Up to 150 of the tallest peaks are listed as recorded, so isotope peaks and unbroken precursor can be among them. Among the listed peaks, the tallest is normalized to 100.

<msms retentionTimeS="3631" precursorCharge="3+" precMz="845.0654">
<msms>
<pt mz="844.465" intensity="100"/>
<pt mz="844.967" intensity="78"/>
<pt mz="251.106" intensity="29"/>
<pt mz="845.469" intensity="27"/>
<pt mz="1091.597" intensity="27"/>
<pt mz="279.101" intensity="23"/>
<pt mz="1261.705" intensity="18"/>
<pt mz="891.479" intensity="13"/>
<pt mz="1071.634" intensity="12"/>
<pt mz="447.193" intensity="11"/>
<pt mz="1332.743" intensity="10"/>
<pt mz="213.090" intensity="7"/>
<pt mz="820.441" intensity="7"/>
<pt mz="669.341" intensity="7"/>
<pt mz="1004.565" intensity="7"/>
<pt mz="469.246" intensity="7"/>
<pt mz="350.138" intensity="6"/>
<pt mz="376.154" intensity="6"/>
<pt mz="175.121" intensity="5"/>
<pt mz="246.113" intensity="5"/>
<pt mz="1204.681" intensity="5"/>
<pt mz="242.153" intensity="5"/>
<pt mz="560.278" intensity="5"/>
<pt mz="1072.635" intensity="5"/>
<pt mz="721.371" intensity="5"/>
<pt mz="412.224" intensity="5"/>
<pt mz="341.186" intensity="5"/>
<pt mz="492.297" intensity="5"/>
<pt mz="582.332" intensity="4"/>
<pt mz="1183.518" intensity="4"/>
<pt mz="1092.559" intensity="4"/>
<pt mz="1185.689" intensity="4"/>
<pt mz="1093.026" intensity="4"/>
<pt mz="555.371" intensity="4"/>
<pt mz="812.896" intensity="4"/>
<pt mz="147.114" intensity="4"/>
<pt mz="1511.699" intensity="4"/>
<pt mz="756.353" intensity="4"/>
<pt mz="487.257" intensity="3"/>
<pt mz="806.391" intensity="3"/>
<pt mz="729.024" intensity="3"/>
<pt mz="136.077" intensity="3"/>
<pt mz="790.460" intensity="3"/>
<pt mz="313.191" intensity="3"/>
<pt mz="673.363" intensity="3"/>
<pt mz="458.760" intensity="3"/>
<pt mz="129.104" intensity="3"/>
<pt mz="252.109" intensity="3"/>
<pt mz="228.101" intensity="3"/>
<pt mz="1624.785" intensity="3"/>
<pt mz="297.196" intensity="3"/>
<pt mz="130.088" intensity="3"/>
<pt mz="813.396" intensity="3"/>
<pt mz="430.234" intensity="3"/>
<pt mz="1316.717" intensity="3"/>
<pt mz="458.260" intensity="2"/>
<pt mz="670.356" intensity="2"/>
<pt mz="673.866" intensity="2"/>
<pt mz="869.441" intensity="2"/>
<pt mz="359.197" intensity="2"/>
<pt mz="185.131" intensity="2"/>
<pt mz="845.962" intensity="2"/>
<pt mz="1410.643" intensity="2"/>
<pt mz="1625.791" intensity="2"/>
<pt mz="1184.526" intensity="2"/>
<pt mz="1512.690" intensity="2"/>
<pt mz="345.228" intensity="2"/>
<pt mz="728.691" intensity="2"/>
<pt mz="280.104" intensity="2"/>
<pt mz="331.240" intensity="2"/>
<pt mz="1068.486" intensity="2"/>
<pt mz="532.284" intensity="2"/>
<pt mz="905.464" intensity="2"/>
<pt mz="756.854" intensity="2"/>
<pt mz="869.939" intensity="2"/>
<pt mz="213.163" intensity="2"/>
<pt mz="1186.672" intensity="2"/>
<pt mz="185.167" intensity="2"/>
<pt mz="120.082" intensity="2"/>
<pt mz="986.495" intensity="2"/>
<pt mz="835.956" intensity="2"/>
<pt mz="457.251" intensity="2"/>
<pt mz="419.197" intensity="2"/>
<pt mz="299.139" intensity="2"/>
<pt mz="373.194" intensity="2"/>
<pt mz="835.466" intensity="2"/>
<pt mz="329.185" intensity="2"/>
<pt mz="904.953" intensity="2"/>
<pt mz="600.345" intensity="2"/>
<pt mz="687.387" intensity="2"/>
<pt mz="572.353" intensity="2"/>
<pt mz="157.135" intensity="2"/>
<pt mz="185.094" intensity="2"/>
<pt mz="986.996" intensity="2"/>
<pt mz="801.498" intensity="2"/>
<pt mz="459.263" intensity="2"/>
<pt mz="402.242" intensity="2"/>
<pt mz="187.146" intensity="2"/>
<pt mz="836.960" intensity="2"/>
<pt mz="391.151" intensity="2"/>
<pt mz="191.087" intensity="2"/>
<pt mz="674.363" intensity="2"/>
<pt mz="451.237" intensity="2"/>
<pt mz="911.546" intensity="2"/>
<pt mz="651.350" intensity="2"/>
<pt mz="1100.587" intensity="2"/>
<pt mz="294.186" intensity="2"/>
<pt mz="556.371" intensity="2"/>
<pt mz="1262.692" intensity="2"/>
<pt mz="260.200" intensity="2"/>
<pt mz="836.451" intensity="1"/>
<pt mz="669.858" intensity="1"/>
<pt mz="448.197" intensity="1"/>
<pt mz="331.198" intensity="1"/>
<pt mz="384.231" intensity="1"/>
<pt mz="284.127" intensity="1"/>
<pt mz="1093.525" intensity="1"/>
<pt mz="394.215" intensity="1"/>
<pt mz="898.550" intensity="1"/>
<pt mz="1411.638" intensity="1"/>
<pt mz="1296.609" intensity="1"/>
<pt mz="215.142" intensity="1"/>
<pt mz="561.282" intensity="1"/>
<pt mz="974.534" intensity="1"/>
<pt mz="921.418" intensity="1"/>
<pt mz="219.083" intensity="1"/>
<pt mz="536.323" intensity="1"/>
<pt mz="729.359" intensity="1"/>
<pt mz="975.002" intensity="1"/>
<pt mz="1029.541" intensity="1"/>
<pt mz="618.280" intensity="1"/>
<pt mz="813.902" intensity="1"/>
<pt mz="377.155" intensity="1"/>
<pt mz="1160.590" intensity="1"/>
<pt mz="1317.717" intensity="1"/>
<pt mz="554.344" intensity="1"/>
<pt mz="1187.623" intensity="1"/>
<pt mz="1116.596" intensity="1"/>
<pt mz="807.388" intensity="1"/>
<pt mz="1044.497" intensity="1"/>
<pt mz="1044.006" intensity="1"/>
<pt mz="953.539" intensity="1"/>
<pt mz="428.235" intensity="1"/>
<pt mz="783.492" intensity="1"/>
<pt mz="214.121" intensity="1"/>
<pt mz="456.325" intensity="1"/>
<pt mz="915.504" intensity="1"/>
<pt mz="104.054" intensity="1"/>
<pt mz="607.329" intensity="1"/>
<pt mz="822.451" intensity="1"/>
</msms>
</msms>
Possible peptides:
* DYAPDYAILTNIDFDHPDYFK [99%]
PTMs: none
Molecular formula: C119H161N25O37
Precursor error: +10.2 ppm
Explained intensity: 26%
Bonds covered: 17 of 20
Observed mass: 2532.174 Da
Matched peaks:
* 120.082 = immonium F
* 129.104 = y(1)-H2O
* 130.088 = y(1)-NH3
* 136.077 = immonium Y
* 147.114 = y(1)
* 251.106 = a(2)
* 252.109 = a(2) iso1
* 279.101 = b(2)
* 280.104 = b(2) iso1
* 284.127 = int(APD)
* 294.186 = y(2)
* 329.185 = int(LTN)
* 350.138 = b(3)
* 376.154 = int(PDY)
* 377.155 = int(PDY) iso1
* 419.197 = a(4)
* 447.193 = b(4)
* 448.197 = b(4) iso1
* 457.251 = y(3)
* 560.278 = int(PDYAI)
* 561.282 = int(PDYAI) iso1
* 673.363 = int(PDYAIL)
* 674.363 = int(PDYAIL) iso1
* 728.691 = y(18)+++
* 729.024 = y(18)+++ iso1
* 729.359 = y(18)+++ iso2
* 756.353 = y(12)++
* 756.854 = y(12)++ iso1
* 806.391 = y(6)
* 807.388 = y(6) iso1
* 812.896 = y(13)++
* 813.396 = y(13)++ iso1
* 813.902 = y(13)++ iso2
* 869.441 = y(14)++
* 869.939 = y(14)++ iso1
* 904.953 = y(15)++
* 921.418 = y(7)
* 986.495 = y(16)++
* 986.996 = y(16)++ iso1
* 1044.006 = y(17)++
* 1068.486 = y(8)
* 1183.518 = y(9)
* 1184.526 = y(9) iso1
* 1296.609 = y(10)
* 1410.643 = y(11)
* 1411.638 = y(11) iso1
* 1511.699 = y(12)
* 1512.690 = y(12) iso1
* 1624.785 = y(13)
* 1625.791 = y(13) iso1
Looks chimeric with: SGTIAGISLAVNDFGLR, charge 2, m/z 845.97; its peaks: y(1) 175.121, b(3) 246.113, y(3) 345.228, b(4) 359.197, b(5) 430.234, b(6) 487.257, y(4) 492.297, b(7) 600.345, y(5) 607.329, y(6) 721.371, y(7) 820.441, y(8) 891.479, y(9) 1004.565, y(10) 1091.597, y(11) 1204.681, y(12) 1261.705, y(13) 1332.743

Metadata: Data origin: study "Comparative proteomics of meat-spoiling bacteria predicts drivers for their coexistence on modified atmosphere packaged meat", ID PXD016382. Recorded for this sample: material: bacterial cells; medium: meat simulation medium; time: exponential growth phase. Proteolysis was carried out with trypsin. Peptides were fragmented with HCD and the spectra were recorded on Q Exactive HF-X.